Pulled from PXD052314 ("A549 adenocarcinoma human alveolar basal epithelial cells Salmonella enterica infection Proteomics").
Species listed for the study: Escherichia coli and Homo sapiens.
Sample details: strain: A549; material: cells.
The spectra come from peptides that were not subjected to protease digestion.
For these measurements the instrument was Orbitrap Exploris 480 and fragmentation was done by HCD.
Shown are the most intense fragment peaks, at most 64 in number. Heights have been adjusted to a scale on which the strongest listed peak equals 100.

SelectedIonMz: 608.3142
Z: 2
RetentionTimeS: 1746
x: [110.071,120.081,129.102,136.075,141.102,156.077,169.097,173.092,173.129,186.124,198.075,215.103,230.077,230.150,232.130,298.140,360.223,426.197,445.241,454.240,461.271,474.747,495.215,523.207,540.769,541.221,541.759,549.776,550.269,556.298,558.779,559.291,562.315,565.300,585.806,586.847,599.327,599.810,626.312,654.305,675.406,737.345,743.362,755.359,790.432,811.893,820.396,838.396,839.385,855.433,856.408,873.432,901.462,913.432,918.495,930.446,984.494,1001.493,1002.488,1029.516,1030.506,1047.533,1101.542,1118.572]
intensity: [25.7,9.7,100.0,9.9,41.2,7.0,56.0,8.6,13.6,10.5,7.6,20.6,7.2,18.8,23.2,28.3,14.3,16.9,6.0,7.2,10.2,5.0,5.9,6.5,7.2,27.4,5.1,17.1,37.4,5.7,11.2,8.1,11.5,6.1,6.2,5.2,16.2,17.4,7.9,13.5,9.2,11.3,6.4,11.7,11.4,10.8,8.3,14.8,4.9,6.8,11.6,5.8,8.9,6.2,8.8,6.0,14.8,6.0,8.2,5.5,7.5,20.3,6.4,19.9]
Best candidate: PAEQDLTTKNV
Posterior probability: 0.99
Close rivals: none in contention
Share of listed intensity explained: 57%
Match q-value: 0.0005
Protein match: Proteasome subunit alpha type-1 (PSMA1, P25786)
Residues: 200-210
Order not fixed by the main ion series: none
Labelled peaks:
m/z 232.13: y2
m/z 360.22: y3
m/z 461.27: y4
m/z 562.32: y5
m/z 675.41: y6
m/z 790.43: y7
m/z 918.50: y8
m/z 1047.53: y9
m/z 1118.57: y10
m/z 169.10: b2
m/z 298.14: b3
m/z 426.20: b4
m/z 541.22: b5
m/z 654.31: b6
m/z 755.36: b7
m/z 856.41: b8
m/z 984.49: b9
m/z 549.78: b10^2
m/z 215.10: y2-17
m/z 901.46: y8-17
m/z 1029.52: y9-18
m/z 1030.51: y9-17
m/z 1101.54: y10-17
m/z 523.21: b5-18
m/z 737.35: b7-18
m/z 838.40: b8-18
m/z 839.39: b8-17
m/z 540.77: b10-18^2
m/z 141.10: a2
m/z 626.31: a6
m/z 599.81: prec-17^2
m/z 230.15: internal TK
m/z 445.24: internal TTKN